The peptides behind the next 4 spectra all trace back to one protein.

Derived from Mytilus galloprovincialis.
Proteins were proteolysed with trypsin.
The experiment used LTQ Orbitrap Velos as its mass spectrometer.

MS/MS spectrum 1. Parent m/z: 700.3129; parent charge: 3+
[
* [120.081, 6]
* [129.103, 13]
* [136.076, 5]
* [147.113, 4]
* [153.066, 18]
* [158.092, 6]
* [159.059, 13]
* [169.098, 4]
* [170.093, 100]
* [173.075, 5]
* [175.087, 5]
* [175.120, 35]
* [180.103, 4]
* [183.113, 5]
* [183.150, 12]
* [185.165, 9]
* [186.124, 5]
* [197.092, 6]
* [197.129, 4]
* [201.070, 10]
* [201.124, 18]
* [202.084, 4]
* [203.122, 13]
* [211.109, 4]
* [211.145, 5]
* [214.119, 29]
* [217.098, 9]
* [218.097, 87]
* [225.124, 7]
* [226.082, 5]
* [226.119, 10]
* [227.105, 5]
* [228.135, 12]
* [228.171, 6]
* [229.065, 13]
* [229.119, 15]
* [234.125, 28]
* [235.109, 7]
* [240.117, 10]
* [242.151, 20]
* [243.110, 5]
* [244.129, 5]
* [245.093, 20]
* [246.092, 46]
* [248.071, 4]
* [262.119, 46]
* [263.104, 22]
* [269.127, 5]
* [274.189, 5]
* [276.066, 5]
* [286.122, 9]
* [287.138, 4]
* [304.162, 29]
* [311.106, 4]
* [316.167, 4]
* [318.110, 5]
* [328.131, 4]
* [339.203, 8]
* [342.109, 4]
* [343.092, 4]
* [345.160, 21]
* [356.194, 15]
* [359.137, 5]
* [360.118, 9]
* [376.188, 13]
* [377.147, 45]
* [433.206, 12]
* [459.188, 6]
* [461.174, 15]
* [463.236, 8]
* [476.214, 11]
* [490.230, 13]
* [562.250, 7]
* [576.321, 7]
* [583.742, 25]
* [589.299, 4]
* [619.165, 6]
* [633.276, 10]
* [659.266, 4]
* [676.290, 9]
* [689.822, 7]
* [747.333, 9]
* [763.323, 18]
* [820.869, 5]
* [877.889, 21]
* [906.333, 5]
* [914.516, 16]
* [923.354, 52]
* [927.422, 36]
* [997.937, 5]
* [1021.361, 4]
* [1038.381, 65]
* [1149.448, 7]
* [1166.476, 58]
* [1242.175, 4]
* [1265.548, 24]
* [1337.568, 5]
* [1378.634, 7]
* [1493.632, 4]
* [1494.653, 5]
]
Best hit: NMVNFDLVKDC[Carbamidomethyl]SNEEER
Probability correct: 0.99
Ion assignments: y1+ 175.120; y2+ 304.162; y3+ 433.206; y4+ 562.250; y5+ 676.290; y6+ 763.323; y7+ 923.354; y8+ 1038.381; y9+ 1166.476; y9++ 583.742; y10+ 1265.548; y10++ 633.276; y11+ 1378.634; y11++ 689.822; y12++ 747.333; y13++ 820.869; y14++ 877.889; y15++ 927.422; b2+ 246.092; b3+ 345.160; y1-NH3+ 158.092; y2-NH3+ 287.138; y5-NH3+ 659.266; y7-NH3+ 906.333; y8-NH3+ 1021.361; y9-NH3+ 1149.448; b2-NH3+ 229.065; b3-NH3+ 328.131; a2+ 218.097; internal VN-CO 186.124; internal DL-CO 201.124; internal SN 202.084; internal VN 214.119; internal VK 228.171; internal DL 229.119; internal NF-CO 234.125; internal FD-CO 235.109; internal KD 244.129; internal C[Carbamidomethyl]S 248.071; internal NF 262.119; internal FD 263.104; internal DC[Carbamidomethyl] 276.066; internal FDL 376.188; internal NFD 377.147; internal VNFD 476.214; internal NFDL 490.230; imm F 120.081

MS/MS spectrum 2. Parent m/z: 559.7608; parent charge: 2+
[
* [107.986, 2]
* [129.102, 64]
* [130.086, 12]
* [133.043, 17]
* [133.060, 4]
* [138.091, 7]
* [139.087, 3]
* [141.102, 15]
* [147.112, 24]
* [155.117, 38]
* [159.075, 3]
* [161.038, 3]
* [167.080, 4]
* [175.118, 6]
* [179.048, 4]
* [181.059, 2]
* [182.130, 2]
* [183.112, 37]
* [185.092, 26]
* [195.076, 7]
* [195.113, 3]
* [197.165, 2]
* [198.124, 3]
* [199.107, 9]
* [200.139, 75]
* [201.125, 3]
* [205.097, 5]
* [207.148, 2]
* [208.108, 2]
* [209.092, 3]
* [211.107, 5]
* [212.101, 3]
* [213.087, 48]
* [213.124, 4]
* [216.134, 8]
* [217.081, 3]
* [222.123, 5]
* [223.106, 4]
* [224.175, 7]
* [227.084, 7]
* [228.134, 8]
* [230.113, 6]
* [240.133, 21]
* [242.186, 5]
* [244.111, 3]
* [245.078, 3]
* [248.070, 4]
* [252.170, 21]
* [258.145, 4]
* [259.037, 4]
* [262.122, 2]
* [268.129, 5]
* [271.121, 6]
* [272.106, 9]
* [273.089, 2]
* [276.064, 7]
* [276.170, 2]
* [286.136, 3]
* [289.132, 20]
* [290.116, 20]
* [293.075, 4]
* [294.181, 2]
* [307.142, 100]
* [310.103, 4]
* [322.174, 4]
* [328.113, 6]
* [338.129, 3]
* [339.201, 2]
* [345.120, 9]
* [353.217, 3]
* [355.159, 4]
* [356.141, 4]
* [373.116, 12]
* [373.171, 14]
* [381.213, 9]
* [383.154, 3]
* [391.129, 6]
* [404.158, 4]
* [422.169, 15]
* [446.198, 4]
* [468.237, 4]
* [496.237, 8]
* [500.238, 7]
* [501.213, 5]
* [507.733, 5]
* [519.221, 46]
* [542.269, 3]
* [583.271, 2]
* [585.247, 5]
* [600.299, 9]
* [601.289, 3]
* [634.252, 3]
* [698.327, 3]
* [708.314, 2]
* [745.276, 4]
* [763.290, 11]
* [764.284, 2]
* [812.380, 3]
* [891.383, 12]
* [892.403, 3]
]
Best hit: NLKEDPDC[Carbamidomethyl]K
Probability correct: 0.99
Ion assignments: y1+ 147.112; y2+ 307.142; y3+ 422.169; y4+ 519.221; y5+ 634.252; y6+ 763.290; y7+ 891.383; y7++ 446.198; b2+ 228.134; b5+ 600.299; b7+ 812.380; y1-H2O+ 129.102; y1-NH3+ 130.086; y2-H2O+ 289.132; y2-NH3+ 290.116; y3-H2O+ 404.158; y4-H2O+ 501.213; y6-H2O+ 745.276; b2-NH3+ 211.107; b3-NH3+ 339.201; b4-NH3+ 468.237; b5-NH3+ 583.271; a2+ 200.139; internal DPD 328.113; internal KED-H2O 355.159; internal PDC[Carbamidomethyl] 373.116; internal KED 373.171; imm C(cam) 133.043

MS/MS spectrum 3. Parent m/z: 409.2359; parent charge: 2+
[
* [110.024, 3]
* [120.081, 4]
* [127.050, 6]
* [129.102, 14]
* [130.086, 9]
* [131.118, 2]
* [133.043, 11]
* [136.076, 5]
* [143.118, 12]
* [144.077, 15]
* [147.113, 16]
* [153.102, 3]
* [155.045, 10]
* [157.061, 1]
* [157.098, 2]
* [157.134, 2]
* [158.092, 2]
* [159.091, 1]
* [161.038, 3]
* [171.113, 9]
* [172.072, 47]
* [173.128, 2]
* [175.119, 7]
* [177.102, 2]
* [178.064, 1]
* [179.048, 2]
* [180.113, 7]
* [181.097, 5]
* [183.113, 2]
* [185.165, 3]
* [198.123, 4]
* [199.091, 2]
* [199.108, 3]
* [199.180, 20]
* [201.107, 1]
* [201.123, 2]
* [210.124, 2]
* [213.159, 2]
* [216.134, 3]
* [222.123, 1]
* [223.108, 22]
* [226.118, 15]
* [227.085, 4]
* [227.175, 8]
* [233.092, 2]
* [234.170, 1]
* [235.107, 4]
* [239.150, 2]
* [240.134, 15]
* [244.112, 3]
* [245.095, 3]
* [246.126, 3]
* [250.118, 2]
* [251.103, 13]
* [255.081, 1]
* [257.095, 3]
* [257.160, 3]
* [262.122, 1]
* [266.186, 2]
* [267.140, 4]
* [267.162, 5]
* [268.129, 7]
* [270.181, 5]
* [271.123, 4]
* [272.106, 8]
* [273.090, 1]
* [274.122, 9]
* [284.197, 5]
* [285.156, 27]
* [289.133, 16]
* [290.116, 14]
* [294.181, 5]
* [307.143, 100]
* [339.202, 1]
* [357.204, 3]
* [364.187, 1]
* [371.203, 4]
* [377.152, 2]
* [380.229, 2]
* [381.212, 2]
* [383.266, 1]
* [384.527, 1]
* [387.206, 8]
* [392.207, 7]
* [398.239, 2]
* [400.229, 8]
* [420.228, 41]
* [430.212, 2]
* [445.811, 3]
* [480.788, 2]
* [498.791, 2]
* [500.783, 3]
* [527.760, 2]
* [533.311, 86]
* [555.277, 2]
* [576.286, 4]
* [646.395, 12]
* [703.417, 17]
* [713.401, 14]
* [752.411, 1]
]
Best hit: NGILIC[Carbamidomethyl]K
Probability correct: 0.99
Ion assignments: y1+ 147.113; y2+ 307.143; y3+ 420.228; y4+ 533.311; y4++ 267.162; y5+ 646.395; y6+ 703.417; b2+ 172.072; b3+ 285.156; b4+ 398.239; y1-H2O+ 129.102; y1-NH3+ 130.086; y2-H2O+ 289.133; y2-NH3+ 290.116; b2-NH3+ 155.045; b3-NH3+ 268.129; b4-H2O+ 380.229; b4-NH3+ 381.212; a2+ 144.077; a3+ 257.160; p-H2O++ 400.229; internal GI-CO 143.118; internal GI 171.113; internal IL-CO 199.180; internal IL 227.175; internal IC[Carbamidomethyl]-CO 246.126; internal IC[Carbamidomethyl] 274.122; internal GIL 284.197; internal LIC[Carbamidomethyl] 387.206; imm C(cam) 133.043

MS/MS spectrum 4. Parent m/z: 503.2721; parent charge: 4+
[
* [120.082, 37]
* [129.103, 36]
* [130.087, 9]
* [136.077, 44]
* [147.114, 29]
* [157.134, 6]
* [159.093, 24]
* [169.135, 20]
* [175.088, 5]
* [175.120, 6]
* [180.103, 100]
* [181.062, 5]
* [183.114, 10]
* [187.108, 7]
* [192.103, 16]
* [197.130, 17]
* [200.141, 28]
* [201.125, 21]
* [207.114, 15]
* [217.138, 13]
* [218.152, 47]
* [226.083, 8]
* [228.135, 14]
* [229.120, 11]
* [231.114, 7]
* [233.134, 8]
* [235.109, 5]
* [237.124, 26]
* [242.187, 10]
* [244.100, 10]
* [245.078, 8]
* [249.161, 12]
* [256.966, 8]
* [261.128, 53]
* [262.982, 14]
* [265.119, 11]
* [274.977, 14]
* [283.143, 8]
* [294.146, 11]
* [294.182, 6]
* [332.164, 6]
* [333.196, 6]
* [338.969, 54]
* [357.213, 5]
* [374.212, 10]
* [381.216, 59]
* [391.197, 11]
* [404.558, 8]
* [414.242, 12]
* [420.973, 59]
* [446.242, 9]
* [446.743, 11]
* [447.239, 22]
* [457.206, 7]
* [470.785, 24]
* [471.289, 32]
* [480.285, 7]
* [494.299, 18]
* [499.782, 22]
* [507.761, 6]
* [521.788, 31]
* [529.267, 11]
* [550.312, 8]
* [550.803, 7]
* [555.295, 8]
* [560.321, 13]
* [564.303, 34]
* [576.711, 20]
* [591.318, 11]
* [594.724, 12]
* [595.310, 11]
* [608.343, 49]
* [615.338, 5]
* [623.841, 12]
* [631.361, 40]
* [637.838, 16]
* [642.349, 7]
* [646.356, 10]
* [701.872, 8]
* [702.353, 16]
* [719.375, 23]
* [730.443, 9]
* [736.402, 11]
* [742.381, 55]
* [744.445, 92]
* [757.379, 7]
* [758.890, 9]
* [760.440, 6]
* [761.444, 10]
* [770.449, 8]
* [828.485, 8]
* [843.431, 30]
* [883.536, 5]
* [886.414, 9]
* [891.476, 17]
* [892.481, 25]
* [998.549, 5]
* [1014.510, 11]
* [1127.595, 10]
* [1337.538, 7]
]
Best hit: IKDGKLDIDEFQNLYAK
Probability correct: 0.99
Ion assignments: y1+ 147.114; y2+ 218.152; y3+ 381.216; y4+ 494.299; y5+ 608.343; y6+ 736.402; b2+ 242.187; b3+ 357.213; b4+ 414.242; b7+ 770.449; b8+ 883.536; b9+ 998.549; b9++ 499.782; b10+ 1127.595; b10++ 564.303; b11++ 637.838; b12++ 701.872; b13++ 758.890; y1-H2O+ 129.103; y1-NH3+ 130.087; y2-H2O+ 200.141; y2-NH3+ 201.125; y5-NH3+ 591.318; y6-NH3+ 719.375; b10-H2O++ 555.295; internal NLY 391.197; imm F 120.082; imm Y 136.077

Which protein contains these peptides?
Plastin-3 (MGAL_10B016256, A0A8B6C763).

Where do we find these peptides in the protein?
IKDGKLDIDEFQNLYAK (63-79), NLKEDPDCK (133-141), NGILICK (159-165), NMVNFDLVKDCSNEEER (554-570).

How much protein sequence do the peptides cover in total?
Coverage 8% (50/623 residues).